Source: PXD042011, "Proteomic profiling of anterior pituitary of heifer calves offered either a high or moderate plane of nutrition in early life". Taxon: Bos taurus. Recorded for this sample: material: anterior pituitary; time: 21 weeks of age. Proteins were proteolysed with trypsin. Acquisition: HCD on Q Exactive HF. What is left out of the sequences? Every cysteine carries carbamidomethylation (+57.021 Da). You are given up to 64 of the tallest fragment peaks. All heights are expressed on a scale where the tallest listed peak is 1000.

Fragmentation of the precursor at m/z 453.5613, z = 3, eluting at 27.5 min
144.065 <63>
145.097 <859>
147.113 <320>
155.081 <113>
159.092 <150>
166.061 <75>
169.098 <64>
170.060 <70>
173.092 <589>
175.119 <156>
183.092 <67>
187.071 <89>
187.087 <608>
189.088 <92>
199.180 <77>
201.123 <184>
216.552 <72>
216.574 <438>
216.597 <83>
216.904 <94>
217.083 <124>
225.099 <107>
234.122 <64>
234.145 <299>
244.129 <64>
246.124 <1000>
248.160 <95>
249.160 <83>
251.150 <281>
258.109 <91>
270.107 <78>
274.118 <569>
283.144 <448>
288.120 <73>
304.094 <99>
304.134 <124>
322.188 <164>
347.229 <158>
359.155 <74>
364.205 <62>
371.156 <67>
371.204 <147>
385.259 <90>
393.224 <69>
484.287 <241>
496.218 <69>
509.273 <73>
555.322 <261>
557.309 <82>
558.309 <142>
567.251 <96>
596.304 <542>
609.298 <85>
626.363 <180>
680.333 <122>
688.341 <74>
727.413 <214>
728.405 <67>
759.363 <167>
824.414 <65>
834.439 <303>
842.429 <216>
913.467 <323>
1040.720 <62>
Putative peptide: SWTAADTAAHISK, probability 0.99
PTMs: none
Calculated monoisotopic mass: 1357.6626 Da
Mass error: -0.4 ppm
Share of listed intensity explained: 39%
Backbone bonds with an ion: 10 of 12
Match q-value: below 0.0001
Marked peaks: [(147.113, "y(1)"), (159.092, "Imm-W"), (234.145, "y(2)"), (244.129, "int TAA"), (246.124, "a(2)"), (258.109, "int AAD"), (270.107, "int ADT-H2O"), (274.118, "b(2)"), (288.120, "int ADT"), (322.188, "int AHI"), (347.229, "y(3)"), (359.155, "int TAAD"), (364.205, "y(7)^2+"), (393.224, "int AAHI"), (484.287, "y(4)"), (555.322, "y(5)"), (626.363, "y(6)"), (727.413, "y(7)"), (824.414, "y(8)-H2O"), (842.429, "y(8)"), (913.467, "y(9)")]